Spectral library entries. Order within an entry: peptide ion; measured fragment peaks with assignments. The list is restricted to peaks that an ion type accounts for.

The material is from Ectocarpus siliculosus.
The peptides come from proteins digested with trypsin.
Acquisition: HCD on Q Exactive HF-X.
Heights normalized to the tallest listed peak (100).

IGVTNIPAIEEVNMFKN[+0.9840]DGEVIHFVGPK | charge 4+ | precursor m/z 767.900
moz 1236.635, intensity 100, ion y22++ M+1
moz 824.415, intensity 88, ion y22+++
moz 1236.129, intensity 53, ion y22++
moz 1312.651, intensity 40, ion y12
moz 485.280, intensity 37, ion b5
moz 1095.540, intensity 36, ion y19++
moz 468.245, intensity 31, ion b5-NH3
moz 1152.077, intensity 27, ion y20++
moz 1187.600, intensity 25, ion y21++
moz 684.390, intensity 25, ion y6
moz 797.476, intensity 23, ion y7
moz 917.454, intensity 22, ion y16++ M+1
moz 598.355, intensity 20, ion b6
moz 581.334, intensity 20, ion b6-NH3
moz 1086.544, intensity 20, ion y19-H2O++
moz 399.226, intensity 20, ion internal GEVI
moz 301.187, intensity 20, ion y3
moz 282.181, intensity 19, ion internal IPA
moz 1082.596, intensity 18, ion y10
moz 1197.611, intensity 18, ion y11
moz 1030.995, intensity 18, ion y18++
moz 966.490, intensity 17, ion y17++
moz 720.881, intensity 16, ion y13++
moz 258.146, intensity 14, ion internal GVT
moz 329.182, intensity 14, ion internal TNI
moz 240.134, intensity 14, ion internal GVT-H2O
moz 270.182, intensity 13, ion b3
moz 916.952, intensity 13, ion y16++
moz 1283.644, intensity 13, ion y23-H2O++
moz 540.271, intensity 12, ion internal PAIEE
moz 400.255, intensity 12, ion y4
moz 411.226, intensity 12, ion internal PAIE
moz 440.254, intensity 12, ion y8-NH3++
moz 1440.740, intensity 12, ion y13
moz 547.325, intensity 11, ion y5
moz 1087.020, intensity 11, ion b20++
moz 315.168, intensity 10, ion internal VTN
moz 639.334, intensity 10, ion internal PAIEEV
moz 896.544, intensity 9, ion y8
Estimated confidence: fairly high

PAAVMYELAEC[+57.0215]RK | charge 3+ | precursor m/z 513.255
moz 663.325, intensity 100, ion y5
moz 136.076, intensity 73, ion imm Y
moz 776.407, intensity 56, ion y6
moz 141.102, intensity 55, ion a2
moz 592.288, intensity 47, ion y4
moz 169.097, intensity 46, ion b2
moz 339.203, intensity 42, ion b4
moz 240.134, intensity 41, ion b3
moz 905.451, intensity 38, ion y7
moz 470.242, intensity 38, ion b5
moz 463.244, intensity 34, ion y3
moz 1068.516, intensity 34, ion y8
moz 600.280, intensity 29, ion y9++
moz 242.150, intensity 26, ion internal AAV
moz 267.116, intensity 26, ion internal MY-CO
moz 720.853, intensity 25, ion y12++
moz 633.307, intensity 25, ion b6
moz 762.352, intensity 23, ion b7
moz 685.329, intensity 20, ion y11++
moz 388.708, intensity 18, ion y6++
moz 293.114, intensity 16, ion internal YE
moz 1199.557, intensity 16, ion y9
moz 311.208, intensity 16, ion a4
moz 534.760, intensity 14, ion y8++
moz 650.314, intensity 13, ion y10++ M+1
moz 143.118, intensity 13, ion internal AV-CO
moz 332.164, intensity 12, ion y5++
moz 171.113, intensity 12, ion internal AV
moz 649.814, intensity 12, ion y10++
moz 129.102, intensity 11, ion y1-H2O
moz 424.152, intensity 11, ion internal MYE
moz 302.153, intensity 10, ion internal AVM
moz 295.110, intensity 10, ion internal MY
moz 157.133, intensity 10, ion internal LA-CO
moz 203.121, intensity 9, ion internal VM-CO
moz 887.440, intensity 7, ion y7-H2O
moz 143.082, intensity 7, ion internal AA
moz 442.248, intensity 7, ion a5
moz 231.116, intensity 7, ion internal VM
moz 444.223, intensity 7, ion y7-H2O++
moz 453.230, intensity 7, ion y7++
moz 646.295, intensity 6, ion y5-NH3
moz 605.310, intensity 6, ion a6
moz 287.643, intensity 6, ion y4-H2O++
moz 373.191, intensity 6, ion internal AAVM
moz 574.273, intensity 5, ion y4-H2O
moz 232.125, intensity 5, ion y3++
moz 147.113, intensity 5, ion y1
moz 575.264, intensity 5, ion y4-NH3
moz 446.218, intensity 5, ion y3-NH3
moz 185.129, intensity 4, ion internal LA
moz 303.214, intensity 4, ion y2
moz 115.087, intensity 4, ion internal AA-CO
moz 888.428, intensity 3, ion y7-NH3
moz 523.219, intensity 3, ion internal VMYE
moz 537.236, intensity 3, ion internal MYEL
moz 296.648, intensity 3, ion y4++
moz 265.117, intensity 3, ion internal YE-CO
Estimated confidence: high

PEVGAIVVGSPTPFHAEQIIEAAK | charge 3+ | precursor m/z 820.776
moz 227.103, intensity 100, ion b2
moz 199.108, intensity 56, ion a2
moz 454.230, intensity 47, ion b5
moz 947.509, intensity 45, ion y18++
moz 897.971, intensity 41, ion y17++
moz 326.171, intensity 37, ion b3
moz 848.439, intensity 36, ion y16++
moz 567.316, intensity 34, ion b6
moz 1068.581, intensity 29, ion y21++ M+1
moz 426.233, intensity 24, ion a5
moz 776.411, intensity 21, ion y14++
moz 666.383, intensity 21, ion b7
moz 677.865, intensity 20, ion y12++ M+1
moz 1118.117, intensity 20, ion y22++ M+1
moz 1004.050, intensity 20, ion y19++
moz 1353.717, intensity 20, ion y12
moz 677.368, intensity 19, ion y12++
moz 1551.815, intensity 17, ion y14
moz 341.218, intensity 17, ion internal VGAI
moz 972.536, intensity 16, ion y9
moz 1109.599, intensity 16, ion y10
moz 539.318, intensity 15, ion a6
moz 1068.083, intensity 15, ion y21++
moz 418.228, intensity 15, ion y4
moz 289.188, intensity 15, ion y3
moz 839.437, intensity 14, ion y16-H2O++
moz 242.150, intensity 13, ion internal QI
moz 1695.878, intensity 13, ion y16
moz 1117.625, intensity 13, ion y22++
moz 555.304, intensity 13, ion y10++
moz 383.193, intensity 10, ion b4
moz 228.134, intensity 10, ion internal VGA
moz 218.150, intensity 10, ion y2
moz 901.511, intensity 9, ion y8
moz 244.130, intensity 8, ion internal VGS
moz 1794.919, intensity 7, ion y17
moz 765.442, intensity 7, ion b8
moz 767.401, intensity 7, ion y14-H2O++
moz 531.312, intensity 6, ion y5
moz 201.123, intensity 6, ion y2-NH3
moz 888.954, intensity 6, ion y17-H2O++
moz 995.042, intensity 6, ion y19-H2O++
moz 298.176, intensity 5, ion a3
moz 772.448, intensity 5, ion y7
moz 938.996, intensity 5, ion y18-NH3++
moz 815.096, intensity 5, ion precursor-NH3+++
moz 200.140, intensity 5, ion y2-H2O
moz 272.124, intensity 5, ion internal EAA
moz 1059.576, intensity 4, ion y21-NH3++
Estimated confidence: high

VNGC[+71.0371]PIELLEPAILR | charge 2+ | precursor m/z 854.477
moz 1263.770, intensity 100, ion y11
moz 569.378, intensity 40, ion y5
moz 175.119, intensity 34, ion y1
moz 1053.636, intensity 23, ion y9
moz 924.598, intensity 23, ion y8
moz 698.423, intensity 21, ion y6
moz 811.507, intensity 21, ion y7
moz 417.192, intensity 20, ion a4
moz 271.141, intensity 19, ion b3
moz 767.349, intensity 17, ion b7-NH3
moz 445.186, intensity 14, ion b4
moz 214.118, intensity 11, ion b2
moz 1494.820, intensity 8, ion y13
moz 632.388, intensity 8, ion y11++
Estimated confidence: fairly high